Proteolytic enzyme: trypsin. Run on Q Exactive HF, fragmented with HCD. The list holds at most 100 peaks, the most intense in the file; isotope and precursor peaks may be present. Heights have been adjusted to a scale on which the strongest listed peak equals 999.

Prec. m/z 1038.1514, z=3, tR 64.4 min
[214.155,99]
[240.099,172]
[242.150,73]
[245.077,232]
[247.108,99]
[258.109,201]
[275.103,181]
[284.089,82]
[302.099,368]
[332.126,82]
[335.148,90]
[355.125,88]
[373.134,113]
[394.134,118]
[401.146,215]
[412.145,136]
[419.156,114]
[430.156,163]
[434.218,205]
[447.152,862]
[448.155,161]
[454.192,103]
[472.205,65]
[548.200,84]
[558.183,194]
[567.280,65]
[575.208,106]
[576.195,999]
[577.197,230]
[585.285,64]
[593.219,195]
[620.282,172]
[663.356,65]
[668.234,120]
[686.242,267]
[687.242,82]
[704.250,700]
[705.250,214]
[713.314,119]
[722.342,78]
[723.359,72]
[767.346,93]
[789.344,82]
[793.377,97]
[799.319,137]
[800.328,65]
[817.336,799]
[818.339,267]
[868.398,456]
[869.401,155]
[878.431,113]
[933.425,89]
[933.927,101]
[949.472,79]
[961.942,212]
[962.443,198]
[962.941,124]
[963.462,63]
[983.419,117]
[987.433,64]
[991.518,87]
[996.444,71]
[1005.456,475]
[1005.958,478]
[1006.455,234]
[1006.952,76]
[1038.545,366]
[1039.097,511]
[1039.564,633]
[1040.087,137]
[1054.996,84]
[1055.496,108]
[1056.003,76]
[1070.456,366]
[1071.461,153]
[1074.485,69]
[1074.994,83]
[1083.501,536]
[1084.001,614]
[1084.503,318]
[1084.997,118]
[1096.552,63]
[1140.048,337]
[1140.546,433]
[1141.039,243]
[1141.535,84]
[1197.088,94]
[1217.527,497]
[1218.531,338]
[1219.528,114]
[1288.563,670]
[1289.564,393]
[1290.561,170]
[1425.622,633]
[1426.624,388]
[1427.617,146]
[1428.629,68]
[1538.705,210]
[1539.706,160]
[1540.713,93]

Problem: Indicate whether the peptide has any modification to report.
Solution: Yes, specifically carbamidomethylation on C27.

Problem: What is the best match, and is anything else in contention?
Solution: QYGDEQIIGVSGPTELHAFSDTFGEVC[Carbamidomethyl]R (very strong)

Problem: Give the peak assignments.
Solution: 214.16 (int QI-CO); 240.10 (int EQ-H2O); 242.15 (int QI); 245.08 (int DE); 258.11 (int EQ); 275.10 (b2-NH3); 284.09 (int GDE-H2O); 302.10 (int GDE); 332.13 (b3-NH3); 335.15 (y2); 355.13 (int DEQ-H2O); 373.13 (int DEQ); 430.16 (int GDEQ); 434.22 (y3); 447.15 (b4-NH3); 448.16 (b4-NH3 isotope); 575.21 (b5-H2O); 576.20 (b5-NH3); 577.20 (b5-NH3 isotope); 593.22 (b5); 620.28 (y5); 704.25 (b6-NH3); 705.25 (b6-NH3 isotope); 713.31 (y12++); 767.35 (y6); 817.34 (b7-NH3); 818.34 (b7-NH3 isotope); 868.40 (y7); 869.40 (y7 isotope); 933.43 (y16++); 933.93 (y16++ isotope); 961.94 (y17++); 962.44 (y17++ isotope); 962.94 (y17++ 2nd isotope); 983.42 (y8); 987.43 (b9-NH3); 996.44 (y18-H2O++); 1005.46 (y18++); 1005.96 (y18++ isotope); 1006.46 (y18++ 2nd isotope); 1006.95 (y18++ 3rd isotope); 1055.00 (y19++); 1055.50 (y19++ isotope); 1056.00 (y19++ 2nd isotope); 1070.46 (y9); 1071.46 (y9 isotope); 1074.49 (y20-H2O++); 1074.99 (y20-H2O++ isotope); 1083.50 (y20++); 1084.00 (y20++ isotope); 1084.50 (y20++ 2nd isotope); 1085.00 (y20++ 3rd isotope); 1140.05 (y21++); 1140.55 (y21++ isotope); 1141.04 (y21++ 2nd isotope); 1141.54 (y21++ 3rd isotope); 1217.53 (y10); 1218.53 (y10 isotope); 1219.53 (y10 2nd isotope); 1288.56 (y11); 1289.56 (y11 isotope); 1290.56 (y11 2nd isotope); 1425.62 (y12); 1426.62 (y12 isotope); 1427.62 (y12 2nd isotope); 1428.63 (y12 3rd isotope); 1538.71 (y13); 1539.71 (y13 isotope); 1540.71 (y13 2nd isotope)

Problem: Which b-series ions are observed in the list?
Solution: b5.

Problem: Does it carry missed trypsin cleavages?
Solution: Missed sites: 0.

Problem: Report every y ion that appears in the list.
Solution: y2, y3, y5, y6, y7, y8, y9, y10, y11, y12, y13, y16, y17, y18, y19, y20 and y21.

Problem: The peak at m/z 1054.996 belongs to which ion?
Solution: Ion: y19++. m/z: 1054.996. Corresponds to the last 19 residues (VSGPTELHAFSDTFGEVCR), charge 2+.